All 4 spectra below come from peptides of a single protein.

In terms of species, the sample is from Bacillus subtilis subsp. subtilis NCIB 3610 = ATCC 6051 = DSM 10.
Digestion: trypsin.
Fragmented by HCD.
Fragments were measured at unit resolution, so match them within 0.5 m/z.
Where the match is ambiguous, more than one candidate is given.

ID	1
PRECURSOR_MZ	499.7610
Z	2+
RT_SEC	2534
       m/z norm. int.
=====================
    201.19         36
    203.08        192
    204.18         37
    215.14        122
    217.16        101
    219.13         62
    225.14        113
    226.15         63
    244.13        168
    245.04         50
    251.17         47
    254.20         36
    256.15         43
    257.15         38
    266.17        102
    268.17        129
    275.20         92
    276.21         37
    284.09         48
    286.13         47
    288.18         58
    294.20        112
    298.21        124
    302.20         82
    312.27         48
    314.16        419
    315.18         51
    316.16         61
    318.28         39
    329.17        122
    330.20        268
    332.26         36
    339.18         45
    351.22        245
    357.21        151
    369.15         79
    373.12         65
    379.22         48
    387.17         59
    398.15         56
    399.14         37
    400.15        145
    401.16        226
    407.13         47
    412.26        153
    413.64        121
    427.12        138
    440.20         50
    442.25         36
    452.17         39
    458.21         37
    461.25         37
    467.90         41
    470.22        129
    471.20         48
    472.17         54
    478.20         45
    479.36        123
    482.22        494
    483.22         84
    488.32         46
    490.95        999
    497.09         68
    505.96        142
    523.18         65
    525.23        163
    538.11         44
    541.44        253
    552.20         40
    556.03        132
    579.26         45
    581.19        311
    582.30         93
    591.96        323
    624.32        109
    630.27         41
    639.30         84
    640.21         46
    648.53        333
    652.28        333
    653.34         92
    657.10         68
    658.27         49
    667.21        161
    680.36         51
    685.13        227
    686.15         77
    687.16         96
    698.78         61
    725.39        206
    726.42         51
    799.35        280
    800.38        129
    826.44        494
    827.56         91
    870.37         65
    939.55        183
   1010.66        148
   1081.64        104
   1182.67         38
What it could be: {"QAFAVMGFK": "99%"}
Interpreted peaks:
y2	294.20
y3	351.22
y4	482.22
y5	581.19
y6	652.28
y7	799.35
y8	870.37
b3-H2O	329.17
b3-NH3	330.20
b4-NH3	401.16
b6-H2O	630.27
b4-H2O or y7^2	400.15
precursor-H2O^2	490.95
y4+i	483.22
y5+i	582.30
y6+i	653.34
y7+i	800.38

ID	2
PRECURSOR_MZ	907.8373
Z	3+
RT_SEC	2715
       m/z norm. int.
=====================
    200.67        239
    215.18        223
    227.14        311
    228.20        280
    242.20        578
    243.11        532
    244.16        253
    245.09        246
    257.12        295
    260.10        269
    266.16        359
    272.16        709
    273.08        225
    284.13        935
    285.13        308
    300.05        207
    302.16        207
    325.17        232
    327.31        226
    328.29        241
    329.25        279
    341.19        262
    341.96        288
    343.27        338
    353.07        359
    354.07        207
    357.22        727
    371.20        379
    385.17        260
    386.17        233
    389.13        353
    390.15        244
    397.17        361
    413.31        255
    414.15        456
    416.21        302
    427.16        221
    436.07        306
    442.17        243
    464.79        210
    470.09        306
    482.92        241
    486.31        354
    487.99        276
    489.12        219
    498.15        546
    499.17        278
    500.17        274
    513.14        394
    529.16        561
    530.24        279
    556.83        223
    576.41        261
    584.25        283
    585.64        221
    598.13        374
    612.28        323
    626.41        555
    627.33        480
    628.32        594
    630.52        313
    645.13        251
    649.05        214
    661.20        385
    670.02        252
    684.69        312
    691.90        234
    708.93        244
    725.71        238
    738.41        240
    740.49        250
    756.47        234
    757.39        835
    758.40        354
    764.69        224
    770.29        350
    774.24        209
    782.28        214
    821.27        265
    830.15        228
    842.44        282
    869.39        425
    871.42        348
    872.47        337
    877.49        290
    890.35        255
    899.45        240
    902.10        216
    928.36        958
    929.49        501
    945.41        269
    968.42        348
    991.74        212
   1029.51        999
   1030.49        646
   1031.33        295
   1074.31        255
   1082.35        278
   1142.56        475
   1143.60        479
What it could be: {"LKDPSSAAVVGGQQAGLLTGPLYTIHK": "99%"}
Interpreted peaks:
y2	284.13
y3	397.17
y4	498.15
y5	661.20
y6	774.24
y7	871.42
y8	928.36
y9	1029.51
y10	1142.56
y17^2	877.49
b2	242.20
b3	357.22
b6	628.32
b8	770.29
b9	869.39
b10	968.42
b14^2	670.02
y2-H2O	266.16
precursor-H2O^3	902.10
y8+i	929.49
y9+i	1030.49

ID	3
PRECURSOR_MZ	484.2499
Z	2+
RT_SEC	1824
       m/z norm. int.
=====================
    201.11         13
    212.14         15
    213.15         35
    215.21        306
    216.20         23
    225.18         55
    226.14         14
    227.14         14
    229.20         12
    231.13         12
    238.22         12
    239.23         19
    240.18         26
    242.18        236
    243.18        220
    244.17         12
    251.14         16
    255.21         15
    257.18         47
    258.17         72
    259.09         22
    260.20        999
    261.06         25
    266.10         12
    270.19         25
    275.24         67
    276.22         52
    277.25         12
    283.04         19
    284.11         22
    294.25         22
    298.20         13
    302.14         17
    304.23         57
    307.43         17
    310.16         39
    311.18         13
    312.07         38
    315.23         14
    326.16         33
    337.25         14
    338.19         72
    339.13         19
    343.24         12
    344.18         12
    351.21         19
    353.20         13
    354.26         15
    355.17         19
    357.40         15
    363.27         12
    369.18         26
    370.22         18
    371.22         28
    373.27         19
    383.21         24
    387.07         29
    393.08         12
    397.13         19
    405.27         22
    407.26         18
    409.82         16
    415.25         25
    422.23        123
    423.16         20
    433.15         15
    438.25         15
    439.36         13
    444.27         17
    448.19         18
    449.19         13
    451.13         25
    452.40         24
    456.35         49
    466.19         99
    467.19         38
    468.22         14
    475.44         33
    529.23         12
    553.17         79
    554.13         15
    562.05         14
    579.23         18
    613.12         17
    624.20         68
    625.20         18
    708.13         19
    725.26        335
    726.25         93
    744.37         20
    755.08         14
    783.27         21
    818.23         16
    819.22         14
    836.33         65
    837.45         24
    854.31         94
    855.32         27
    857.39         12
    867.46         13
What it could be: {"LETAMFQK": "99%"}
Interpreted peaks:
y3	422.23
y4	553.17
y5	624.20
y6	725.26
y7	854.31
b4	415.25
y7-H2O	836.33
b2-H2O	225.18
b3-H2O	326.16
a2	215.21
y3+i	423.16
y4+i	554.13
y5+i	625.20
y6+i	726.25
y7-H2O+i	837.45
y7+i	855.32

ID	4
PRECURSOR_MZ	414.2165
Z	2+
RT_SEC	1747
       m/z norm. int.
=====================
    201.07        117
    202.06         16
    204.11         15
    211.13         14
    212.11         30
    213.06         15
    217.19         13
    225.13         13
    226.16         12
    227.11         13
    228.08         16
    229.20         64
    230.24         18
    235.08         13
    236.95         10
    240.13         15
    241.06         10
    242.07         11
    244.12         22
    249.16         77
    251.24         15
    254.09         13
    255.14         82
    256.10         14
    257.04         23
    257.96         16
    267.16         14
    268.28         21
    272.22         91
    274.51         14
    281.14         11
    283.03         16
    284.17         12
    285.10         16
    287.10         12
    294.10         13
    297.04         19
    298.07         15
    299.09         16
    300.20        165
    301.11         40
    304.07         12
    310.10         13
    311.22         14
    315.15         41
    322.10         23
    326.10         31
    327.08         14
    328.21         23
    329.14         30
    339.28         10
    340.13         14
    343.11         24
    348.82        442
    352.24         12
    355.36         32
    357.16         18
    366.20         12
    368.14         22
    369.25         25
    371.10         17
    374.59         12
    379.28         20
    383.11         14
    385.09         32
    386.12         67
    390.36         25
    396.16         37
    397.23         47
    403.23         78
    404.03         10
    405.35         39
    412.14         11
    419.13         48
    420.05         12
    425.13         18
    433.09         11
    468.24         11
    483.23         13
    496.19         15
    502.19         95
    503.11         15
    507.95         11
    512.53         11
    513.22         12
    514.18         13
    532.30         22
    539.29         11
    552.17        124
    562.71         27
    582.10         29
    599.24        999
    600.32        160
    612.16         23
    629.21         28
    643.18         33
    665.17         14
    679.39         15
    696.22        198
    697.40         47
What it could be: {"MPPVMPR": "99%"}
Interpreted peaks:
y2	272.22
y3	403.23
y4	502.19
y5	599.24
y5^2	300.20
y6	696.22
y6^2	348.82
b2	229.20
b3	326.10
y2-NH3	255.14
y3-NH3	386.12
a2	201.07
y4+i	503.11
y5+i	600.32
y6+i	697.40

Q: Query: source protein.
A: Putative cysteine ligase BshC (bshC, P55342).

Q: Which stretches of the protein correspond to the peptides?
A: LKDPSSAAVVGGQQAGLLTGPLYTIHK (79-105), LETAMFQK (240-247), QAFAVMGFK (362-370), MPPVMPR (371-377).

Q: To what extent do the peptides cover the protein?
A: 51 of the 539 residues, or 9%.